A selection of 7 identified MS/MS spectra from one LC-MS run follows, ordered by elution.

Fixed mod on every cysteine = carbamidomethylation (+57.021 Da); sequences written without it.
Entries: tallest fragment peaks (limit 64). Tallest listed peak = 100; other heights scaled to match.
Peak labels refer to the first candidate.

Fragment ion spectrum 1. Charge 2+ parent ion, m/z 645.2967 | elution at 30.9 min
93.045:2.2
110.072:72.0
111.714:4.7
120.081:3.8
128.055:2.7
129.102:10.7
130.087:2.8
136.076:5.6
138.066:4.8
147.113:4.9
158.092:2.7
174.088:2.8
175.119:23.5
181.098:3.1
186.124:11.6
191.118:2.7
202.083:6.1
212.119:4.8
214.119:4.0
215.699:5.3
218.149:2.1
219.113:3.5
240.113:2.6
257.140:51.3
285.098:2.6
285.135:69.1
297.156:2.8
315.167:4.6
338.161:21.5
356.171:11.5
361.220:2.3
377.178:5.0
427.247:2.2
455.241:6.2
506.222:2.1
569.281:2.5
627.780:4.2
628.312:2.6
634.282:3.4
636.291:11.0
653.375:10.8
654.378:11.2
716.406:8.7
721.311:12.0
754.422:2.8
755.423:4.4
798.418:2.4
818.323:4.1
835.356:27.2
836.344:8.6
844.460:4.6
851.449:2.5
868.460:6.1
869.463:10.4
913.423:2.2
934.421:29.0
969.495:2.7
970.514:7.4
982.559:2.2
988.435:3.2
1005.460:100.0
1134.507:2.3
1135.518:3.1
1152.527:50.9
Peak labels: 110.072 [Imm-H], 120.081 [Imm-F], 158.092 [y(1)-NH3], 174.088 [internal-NS-CO], 175.119 [y(1)], 186.124 [internal-VN-CO], 191.118 [internal-FA-CO], 202.083 [internal-NS], 214.119 [internal-VN], 219.113 [internal-FA], 257.140 [a(2)], 285.135 [b(2)], 338.161 [b(3)-H2O], 356.171 [b(3)], 377.178 [y(3)], 427.247 [a(4)], 455.241 [b(4)], 506.222 [y(4)], 569.281 [b(5)], 634.282 [y(5)], 636.291 [p-H2O(2+)], 721.311 [y(6)], 818.323 [y(7)-NH3], 835.356 [y(7)], 913.423 [b(8)], 934.421 [y(8)], 988.435 [y(9)-NH3], 1005.460 [y(9)], 1134.507 [y(10)-H2O], 1135.518 [y(10)-H2O M+1], 1152.527 [y(10)]
Peptide call: HFAVNSQESDR [0.99]
Protein match: Exo-1,4-beta glucosidase (PBR_0352, D8DY03) | Precursor neutral mass: 1288.579 Da | Order not shown by the fragments: S9-D10

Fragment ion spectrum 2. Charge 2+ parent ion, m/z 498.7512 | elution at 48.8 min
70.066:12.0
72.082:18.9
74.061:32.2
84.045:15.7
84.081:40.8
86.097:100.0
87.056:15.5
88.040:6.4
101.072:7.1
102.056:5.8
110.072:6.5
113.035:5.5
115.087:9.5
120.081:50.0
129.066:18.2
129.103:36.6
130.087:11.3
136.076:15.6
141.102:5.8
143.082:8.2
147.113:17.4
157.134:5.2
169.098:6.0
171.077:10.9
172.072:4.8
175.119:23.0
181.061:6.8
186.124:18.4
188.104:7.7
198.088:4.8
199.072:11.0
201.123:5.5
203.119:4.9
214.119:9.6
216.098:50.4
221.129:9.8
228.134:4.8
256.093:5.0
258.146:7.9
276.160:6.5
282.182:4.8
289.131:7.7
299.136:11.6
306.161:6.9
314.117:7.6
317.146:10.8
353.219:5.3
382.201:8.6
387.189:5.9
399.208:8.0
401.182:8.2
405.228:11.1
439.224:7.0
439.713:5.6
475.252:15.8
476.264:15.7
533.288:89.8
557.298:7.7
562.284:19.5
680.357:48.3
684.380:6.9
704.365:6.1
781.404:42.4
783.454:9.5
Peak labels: 72.082 [Imm-V], 74.061 [a(1)], 87.056 [Imm-N], 101.072 [internal-GA-CO], 120.081 [Imm-F], 129.066 [internal-GA], 175.119 [y(1)], 188.104 [a(2)], 198.088 [b(2)-H2O], 199.072 [b(2)-NH3], 216.098 [b(2)], 228.134 [internal-GAV], 289.131 [y(2)-NH3], 299.136 [b(3)-H2O], 306.161 [y(2)], 317.146 [b(3)], 382.201 [y(7)-H2O(2+)], 405.228 [y(3)], 439.224 [y(8)-H2O(2+)], 439.713 [y(8)-NH3(2+)], 476.264 [y(4)], 533.288 [y(5)], 680.357 [y(6)], 781.404 [y(7)]
Peptide call: TNTFGAVMR [0.99]
Protein match: Asparagine--tRNA ligase (asnS, D8DZW3) | Precursor neutral mass: 995.488 Da | Order not shown by the fragments: T1-N2
Likely also present: KIEGEFNLSAQEK/3 at m/z 498.26, with 147.113 [y(1)], 475.252 [y(4)], 557.298 [b(5)], 562.284 [y(5)], 704.365 [b(6)]

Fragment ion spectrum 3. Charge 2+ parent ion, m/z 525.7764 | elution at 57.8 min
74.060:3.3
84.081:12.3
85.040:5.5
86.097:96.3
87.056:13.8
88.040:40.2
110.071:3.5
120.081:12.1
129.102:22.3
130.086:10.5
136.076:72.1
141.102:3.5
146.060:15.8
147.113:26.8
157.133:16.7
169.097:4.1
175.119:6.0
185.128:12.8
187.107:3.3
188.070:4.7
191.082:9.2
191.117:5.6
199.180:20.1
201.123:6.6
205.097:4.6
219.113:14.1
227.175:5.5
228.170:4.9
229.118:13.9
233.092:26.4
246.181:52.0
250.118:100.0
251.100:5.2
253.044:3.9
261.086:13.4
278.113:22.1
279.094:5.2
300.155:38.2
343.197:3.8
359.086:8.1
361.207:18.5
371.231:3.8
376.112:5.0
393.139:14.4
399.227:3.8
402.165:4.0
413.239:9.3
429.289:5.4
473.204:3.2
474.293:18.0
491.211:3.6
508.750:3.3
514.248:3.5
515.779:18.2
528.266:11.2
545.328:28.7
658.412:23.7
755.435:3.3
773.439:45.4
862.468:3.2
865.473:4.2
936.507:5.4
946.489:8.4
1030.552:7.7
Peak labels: 84.081 [Imm-K-NH3], 86.097 [Imm-L/I], 87.056 [a(1)], 88.040 [Imm-D], 129.102 [y(1)-H2O], 130.086 [y(1)-NH3], 136.076 [Imm-Y], 147.113 [y(1)], 157.133 [internal-LA-CO], 185.128 [internal-LA], 201.123 [internal-DL-CO], 228.170 [y(2)-H2O], 229.118 [internal-DL], 246.181 [y(2)], 250.118 [a(2)], 261.086 [b(2)-NH3], 278.113 [b(2)], 300.155 [internal-DLA], 343.197 [y(3)-H2O], 361.207 [y(3)], 376.112 [b(3)-NH3], 393.139 [b(3)], 413.239 [internal-DLAL], 474.293 [y(4)], 545.328 [y(5)], 658.412 [y(6)], 755.435 [y(7)-H2O], 773.439 [y(7)], 936.507 [y(8)]
Peptide call: NYDLALDVK [0.99]
Protein match: Cytidylate kinase (PBR_2569, D8DYS4) | Precursor neutral mass: 1049.538 Da | Order not shown by the fragments: none

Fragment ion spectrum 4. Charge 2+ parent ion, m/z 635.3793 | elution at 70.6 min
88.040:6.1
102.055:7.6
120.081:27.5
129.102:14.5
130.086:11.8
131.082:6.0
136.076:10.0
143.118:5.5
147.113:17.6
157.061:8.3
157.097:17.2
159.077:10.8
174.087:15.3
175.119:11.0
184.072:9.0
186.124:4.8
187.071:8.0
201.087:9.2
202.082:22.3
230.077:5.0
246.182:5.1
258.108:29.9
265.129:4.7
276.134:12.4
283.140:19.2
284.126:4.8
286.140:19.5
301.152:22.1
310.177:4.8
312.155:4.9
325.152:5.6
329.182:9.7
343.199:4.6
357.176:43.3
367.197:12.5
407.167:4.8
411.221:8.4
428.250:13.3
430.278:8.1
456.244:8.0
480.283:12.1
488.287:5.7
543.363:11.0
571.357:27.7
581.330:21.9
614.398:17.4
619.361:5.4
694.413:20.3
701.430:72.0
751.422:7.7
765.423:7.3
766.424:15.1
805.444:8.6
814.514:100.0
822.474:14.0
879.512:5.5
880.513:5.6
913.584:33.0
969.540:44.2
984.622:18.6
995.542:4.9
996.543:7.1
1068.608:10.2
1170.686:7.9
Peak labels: 102.055 [Imm-E], 129.102 [a(2)], 131.082 [internal-SA-CO], 157.097 [b(2)], 159.077 [internal-SA], 175.119 [y(1)], 187.071 [internal-GE], 201.087 [internal-EA], 258.108 [internal-GEA], 286.140 [b(3)], 329.182 [a(4)], 343.199 [internal-SALA], 357.176 [b(4)], 428.250 [a(5)], 430.278 [y(4)], 456.244 [b(5)], 543.363 [y(5)], 614.398 [y(6)], 701.430 [y(7)], 814.514 [y(8)], 822.474 [b(9)-H2O], 913.584 [y(9)], 984.622 [y(10)], 1170.686 [y(12)]
Peptide call: VGEAVISALAIAR [0.99]
Protein match: Beta-galactosidase (PBR_1223, D8DV23) | Precursor neutral mass: 1268.744 Da | Order not shown by the fragments: A10-A12

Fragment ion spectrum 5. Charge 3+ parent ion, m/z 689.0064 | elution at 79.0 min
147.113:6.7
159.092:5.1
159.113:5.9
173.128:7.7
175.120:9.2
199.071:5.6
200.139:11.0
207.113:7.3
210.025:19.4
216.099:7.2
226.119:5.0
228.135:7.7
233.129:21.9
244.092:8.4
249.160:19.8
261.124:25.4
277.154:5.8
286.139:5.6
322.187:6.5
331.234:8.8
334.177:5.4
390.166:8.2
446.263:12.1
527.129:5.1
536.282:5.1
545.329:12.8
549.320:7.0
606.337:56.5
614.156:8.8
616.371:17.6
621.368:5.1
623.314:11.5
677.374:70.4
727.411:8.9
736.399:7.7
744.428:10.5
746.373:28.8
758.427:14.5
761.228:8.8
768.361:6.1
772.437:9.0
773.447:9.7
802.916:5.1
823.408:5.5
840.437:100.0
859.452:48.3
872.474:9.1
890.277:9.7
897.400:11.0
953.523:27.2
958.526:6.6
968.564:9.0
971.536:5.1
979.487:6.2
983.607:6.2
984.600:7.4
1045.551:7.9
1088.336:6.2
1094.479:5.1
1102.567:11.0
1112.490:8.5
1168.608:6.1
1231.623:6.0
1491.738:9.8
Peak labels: 175.120 [y(1)], 200.139 [internal-NI-CO], 216.099 [internal-SQ], 228.135 [internal-NI], 249.160 [a(2)], 277.154 [b(2)], 322.187 [y(2)], 334.177 [b(3)], 549.320 [y(4)], 606.337 [y(5)], 677.374 [y(6)], 768.361 [b(7)], 823.408 [y(7)-NH3], 840.437 [y(7)], 897.400 [b(8)], 953.523 [y(8)], 1094.479 [b(10)-H2O], 1112.490 [b(10)], 1168.608 [y(10)]
Peptide call: LYGFSEAESQIYAGNIFR [0.99]
Protein match: Endopeptidase PepO (pepO, D8DYM9) | Precursor neutral mass: 2063.997 Da | Order not shown by the fragments: L1-Y2, F4-A7, S9-Q10, N15-I16
Likely also present: AIM[Oxidation]PELTALENELSFNQK/3 at m/z 688.68, with 147.113 [y(1)], 536.282 [y(4)], 623.314 [y(5)], 736.399 [y(6)], 979.487 [y(8)]

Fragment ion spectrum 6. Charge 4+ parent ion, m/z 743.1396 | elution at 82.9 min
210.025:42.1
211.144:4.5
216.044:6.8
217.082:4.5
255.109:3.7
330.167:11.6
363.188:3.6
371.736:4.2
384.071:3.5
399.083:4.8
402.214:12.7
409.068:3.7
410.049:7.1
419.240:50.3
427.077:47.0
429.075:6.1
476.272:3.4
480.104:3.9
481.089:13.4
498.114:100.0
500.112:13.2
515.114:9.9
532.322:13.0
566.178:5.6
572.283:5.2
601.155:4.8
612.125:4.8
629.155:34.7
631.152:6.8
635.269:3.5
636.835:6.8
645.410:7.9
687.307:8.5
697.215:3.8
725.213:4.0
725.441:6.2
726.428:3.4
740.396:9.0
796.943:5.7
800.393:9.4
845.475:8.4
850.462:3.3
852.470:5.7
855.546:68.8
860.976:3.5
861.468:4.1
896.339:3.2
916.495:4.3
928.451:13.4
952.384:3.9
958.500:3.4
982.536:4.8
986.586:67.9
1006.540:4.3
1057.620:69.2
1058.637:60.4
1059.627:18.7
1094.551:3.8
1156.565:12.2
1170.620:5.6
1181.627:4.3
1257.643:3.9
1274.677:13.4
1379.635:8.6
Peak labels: 635.269 [b(5)], 740.396 [y(15)(2+)], 796.943 [y(16)(2+)], 845.475 [y(9)], 852.470 [y(17)-NH3(2+)], 860.976 [y(17)(2+)], 916.495 [y(18)-NH3(2+)], 958.500 [b(8)], 982.536 [y(10)], 1006.540 [y(19)(2+)], 1181.627 [y(12)]
Peptide call: YDELNPIIYQQIANIAQHGPVSSSLAK [0.90]
Protein match: Peptidase, M16 family (PBR_0432, D8DUF2) | Precursor neutral mass: 2968.529 Da | Order not shown by the fragments: Y1-N5, P6-I8, Y9-Q10, A13-I15, A16-Q17, G19-K27

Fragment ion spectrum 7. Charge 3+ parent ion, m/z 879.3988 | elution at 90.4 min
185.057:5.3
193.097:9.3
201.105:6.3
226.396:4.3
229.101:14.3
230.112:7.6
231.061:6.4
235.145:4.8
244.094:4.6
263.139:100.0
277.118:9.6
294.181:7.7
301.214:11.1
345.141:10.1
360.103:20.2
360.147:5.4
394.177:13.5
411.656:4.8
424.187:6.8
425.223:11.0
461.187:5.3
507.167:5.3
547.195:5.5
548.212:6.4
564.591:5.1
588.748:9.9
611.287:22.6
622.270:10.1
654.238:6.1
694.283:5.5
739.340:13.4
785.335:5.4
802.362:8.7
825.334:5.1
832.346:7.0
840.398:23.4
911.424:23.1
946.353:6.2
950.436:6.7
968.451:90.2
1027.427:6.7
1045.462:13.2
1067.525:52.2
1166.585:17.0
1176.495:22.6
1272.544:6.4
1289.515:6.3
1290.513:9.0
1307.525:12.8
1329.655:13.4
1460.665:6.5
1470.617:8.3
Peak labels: 230.112 [b(2)], 235.145 [internal-YV-CO], 244.094 [internal-QD], 263.139 [internal-YV], 294.181 [y(2)], 345.141 [b(3)], 394.177 [internal-MYV], 425.223 [y(3)], 611.287 [y(5)], 739.340 [y(6)], 785.335 [b(7)-NH3], 802.362 [b(7)], 840.398 [y(7)], 911.424 [y(8)], 950.436 [y(9)-H2O], 968.451 [y(9)], 1045.462 [b(9)], 1067.525 [y(10)], 1166.585 [y(11)], 1176.495 [b(10)], 1289.515 [b(11)-H2O], 1290.513 [b(11)-NH3], 1307.525 [b(11)], 1329.655 [y(12)], 1460.665 [y(13)], 1470.617 [b(12)]
Peptide call: TQDWGTIENMMYVVGATQGEMFK [0.99]
Protein match: Orotidine 5'-phosphate decarboxylase (pyrF, D8DWV0) | Precursor neutral mass: 2635.175 Da | Order not shown by the fragments: T1-Q2, W4-I7, E8-N9, G19-E20, F22-K23

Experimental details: Material from Segatella baroniae B14 was analysed. Sample details: strain: B14; material: cells; medium: M2-B. Digestion protease: trypsin. Spectra were acquired by HCD fragmentation; the instrument was Q Exactive HF.